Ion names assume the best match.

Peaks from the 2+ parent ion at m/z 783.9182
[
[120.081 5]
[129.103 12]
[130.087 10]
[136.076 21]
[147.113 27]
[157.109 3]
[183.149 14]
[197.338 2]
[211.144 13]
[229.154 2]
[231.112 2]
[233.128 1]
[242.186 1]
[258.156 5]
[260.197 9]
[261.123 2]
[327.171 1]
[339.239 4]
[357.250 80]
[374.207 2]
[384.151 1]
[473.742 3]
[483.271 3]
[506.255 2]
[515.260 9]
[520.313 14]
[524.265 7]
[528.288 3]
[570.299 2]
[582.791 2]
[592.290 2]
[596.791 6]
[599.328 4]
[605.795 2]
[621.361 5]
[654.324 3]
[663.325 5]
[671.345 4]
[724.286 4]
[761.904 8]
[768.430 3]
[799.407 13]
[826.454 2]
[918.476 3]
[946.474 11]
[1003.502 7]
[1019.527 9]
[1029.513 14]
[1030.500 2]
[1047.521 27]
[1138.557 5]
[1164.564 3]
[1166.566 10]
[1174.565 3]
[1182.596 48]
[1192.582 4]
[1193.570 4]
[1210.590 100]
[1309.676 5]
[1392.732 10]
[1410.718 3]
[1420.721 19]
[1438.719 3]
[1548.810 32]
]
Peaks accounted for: 147.11: y1 +K | 260.20: y2 +L | 357.25: y3 +P | 520.31: y4 +Y | 621.36: y5 +T | 768.43: y6 +F | 1309.68: y11 | 1410.72: y12 +T | 258.16: b2 +RT | 483.27: b4 +PQ | 570.30: b5 +S | 671.35: b6 +T | 799.41: b7 +Q | 946.47: b8 +F | 473.74: b8²⁺ | 1047.52: b9 +T | 524.27: b9²⁺ | 1210.59: b10 +Y | 605.80: b10²⁺ | 654.32: b11²⁺ +P | 1420.72: b12 +L | 129.10: y1-H2O | 130.09: y1-NH3 | 242.19: y2-H2O | 339.24: y3-H2O | 327.17: b6-H2O²⁺ | 1029.51: b9-H2O | 1030.50: b9-NH3 | 515.26: b9-H2O²⁺ | 1192.58: b10-H2O | 596.79: b10-H2O²⁺ | 918.48: a8 | 1019.53: a9 | 1182.60: a10 | 1392.73: a12 | 183.15: internal PL-CO | 211.14: internal PL | 233.13: internal YP-CO | 261.12: internal YP | 374.21: internal YPL | 120.08: imm(F) | 136.08: imm(Y)
Putative peptide: RTPQSTQFTYPLK - 0.99
Modified residues: none
Calculated monoisotopic mass: 1565.8202 Da
Error: +1.1 ppm
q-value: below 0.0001
Protein: Nucleoporin NUP37 (SMACR_12120, A0A8S8ZJ34)
Species: Sordaria macrospora
Measured neutral mass: 1565.822 Da
Order not shown by the fragments: P3-Q4

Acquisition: The sample analysed here came from Sordaria macrospora. Experimental condition: strain: R19027 (wild type); genotype: wild type; genome: PRJNA391581; material: mycelium; time: 7 days; medium: BMM liquid medium; method: trypsin digestion, pH 8. The digest was prepared with trypsin.